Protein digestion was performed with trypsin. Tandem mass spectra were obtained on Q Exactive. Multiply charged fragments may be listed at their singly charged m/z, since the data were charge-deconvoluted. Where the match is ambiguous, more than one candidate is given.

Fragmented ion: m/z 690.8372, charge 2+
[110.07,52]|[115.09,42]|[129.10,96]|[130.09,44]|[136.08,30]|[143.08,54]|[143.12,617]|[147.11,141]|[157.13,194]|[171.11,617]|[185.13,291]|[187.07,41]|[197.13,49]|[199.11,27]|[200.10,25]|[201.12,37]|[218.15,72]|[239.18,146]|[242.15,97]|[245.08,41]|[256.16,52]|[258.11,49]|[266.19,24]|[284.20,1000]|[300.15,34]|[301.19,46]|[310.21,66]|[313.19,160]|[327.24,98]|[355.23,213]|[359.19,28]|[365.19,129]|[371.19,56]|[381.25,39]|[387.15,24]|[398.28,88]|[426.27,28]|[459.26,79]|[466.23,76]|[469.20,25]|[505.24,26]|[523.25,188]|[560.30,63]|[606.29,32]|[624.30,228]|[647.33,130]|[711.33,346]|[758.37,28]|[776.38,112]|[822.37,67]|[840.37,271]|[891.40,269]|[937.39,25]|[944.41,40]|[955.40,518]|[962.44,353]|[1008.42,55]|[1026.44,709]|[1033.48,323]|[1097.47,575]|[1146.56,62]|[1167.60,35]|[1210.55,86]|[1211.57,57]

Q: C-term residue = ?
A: Lysine [K].

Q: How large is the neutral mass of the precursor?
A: 1379.660 Da, obtained as 2 × (m/z − 1.00728).

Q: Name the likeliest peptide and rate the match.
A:
  GILAADESTGTM[Oxidation]AK - almost certain

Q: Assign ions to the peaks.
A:
- int(AA-CO), 115.09
- y_1-H2O, 129.10
- y_1-NH3, 130.09
- int(AA), 143.08
- a_2, 143.12
- y_1, 147.11
- int(LA-CO), 157.13
- b_2, 171.11
- int(LA), 185.13
- int(AD), 187.07
- y_2-NH3, 201.12
- y_2, 218.15
- int(DE), 245.08
- int(LAA), 256.16
- int(AAD), 258.11
- b_3-H2O, 266.19
- b_3, 284.20
- y_3-CH4SO, 301.19
- a_4, 327.24
- b_4, 355.23
- y_3, 365.19
- int(LAAD), 371.19
- int(AADE), 387.15
- a_5, 398.28
- b_5, 426.27
- y_5-CH4SO, 459.26
- y_4, 466.23
- y_9-H2O 2+, 469.20
- y_5-H2O, 505.24
- y_5, 523.25
- y_6-CH4SO, 560.30
- y_6-H2O, 606.29
- y_6, 624.30
- y_7-CH4SO, 647.33
- y_7, 711.33
- y_8-CH4SO, 776.38
- y_8-H2O, 822.37
- y_8, 840.37
- y_9-CH4SO, 891.40
- y_9-H2O, 937.39
- y_9, 955.40
- y_10-CH4SO, 962.44
- y_10, 1026.44
- y_11-CH4SO, 1033.48
- y_11, 1097.47
- y_12-CH4SO, 1146.56
- y_12, 1210.55

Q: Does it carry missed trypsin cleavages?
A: No, none.

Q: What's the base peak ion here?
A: You are looking at b_3 at m/z 284.20, which corresponds to the first 3 residues (GIL), charge 1+.